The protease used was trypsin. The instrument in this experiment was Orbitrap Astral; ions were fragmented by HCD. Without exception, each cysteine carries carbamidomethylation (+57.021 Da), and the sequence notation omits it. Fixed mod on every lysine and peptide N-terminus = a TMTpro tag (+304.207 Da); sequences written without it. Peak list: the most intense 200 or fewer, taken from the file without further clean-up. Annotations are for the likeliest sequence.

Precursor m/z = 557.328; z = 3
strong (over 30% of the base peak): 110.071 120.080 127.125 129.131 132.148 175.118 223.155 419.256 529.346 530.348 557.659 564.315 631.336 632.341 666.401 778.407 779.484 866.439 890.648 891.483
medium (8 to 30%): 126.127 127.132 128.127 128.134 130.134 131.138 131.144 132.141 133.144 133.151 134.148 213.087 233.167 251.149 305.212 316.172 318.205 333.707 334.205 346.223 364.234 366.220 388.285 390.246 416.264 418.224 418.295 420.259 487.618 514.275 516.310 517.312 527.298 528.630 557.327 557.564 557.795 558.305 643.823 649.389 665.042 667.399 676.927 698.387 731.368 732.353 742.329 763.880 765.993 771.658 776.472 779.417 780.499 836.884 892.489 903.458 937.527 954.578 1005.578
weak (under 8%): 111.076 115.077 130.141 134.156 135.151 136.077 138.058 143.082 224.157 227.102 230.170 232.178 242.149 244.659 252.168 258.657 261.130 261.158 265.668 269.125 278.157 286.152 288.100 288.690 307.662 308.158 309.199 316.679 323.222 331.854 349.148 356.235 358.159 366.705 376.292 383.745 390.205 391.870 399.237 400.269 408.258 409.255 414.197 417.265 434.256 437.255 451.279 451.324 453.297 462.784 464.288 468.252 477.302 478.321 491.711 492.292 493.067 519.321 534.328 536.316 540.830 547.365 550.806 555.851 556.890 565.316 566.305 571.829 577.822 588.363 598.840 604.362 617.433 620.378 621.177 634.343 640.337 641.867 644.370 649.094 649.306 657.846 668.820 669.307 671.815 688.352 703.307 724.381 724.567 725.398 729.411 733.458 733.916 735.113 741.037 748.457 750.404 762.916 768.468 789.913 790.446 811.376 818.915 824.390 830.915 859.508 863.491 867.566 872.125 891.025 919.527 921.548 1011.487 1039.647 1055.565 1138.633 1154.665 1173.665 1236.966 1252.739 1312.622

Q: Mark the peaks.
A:
175.118	y1+
416.264	y3+
529.346	y4+
666.401	y5+
333.707	y5++
779.484	y6+
390.246	y6++
1039.647	y8+
1154.665	y9+
419.256	b1+
516.310	b2+
631.336	b3+
778.407	b4+
891.483	b5+
286.152	y2-NH3+
399.237	y3-NH3+
750.404	a4+
863.491	a5+
557.327	prec+++
213.087	int. PD
223.155	int. LH-CO
242.149	int. IQ
251.149	int. LH
261.158	int. FL
364.234	int. LLH
492.292	int. HIIQ
110.071	H immonium
120.080	F immonium
305.212	intact tag
126.127	reporter ion
127.125	reporter ion
127.132	reporter ion
128.127	reporter ion
128.134	reporter ion
129.131	reporter ion
130.134	reporter ion
130.141	reporter ion
131.138	reporter ion
131.144	reporter ion
132.141	reporter ion
132.148	reporter ion
133.144	reporter ion
133.151	reporter ion
134.148	reporter ion
134.156	reporter ion
135.151	reporter ion
111.076	H immonium 13C
224.157	int. LH-CO 13C
417.265	y3+ 13C
420.259	b1+ 13C
632.341	b3+ 13C
667.399	y5+ 13C
892.489	b5+ 13C

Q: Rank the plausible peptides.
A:
* NPDFLLHIIQR [0.99]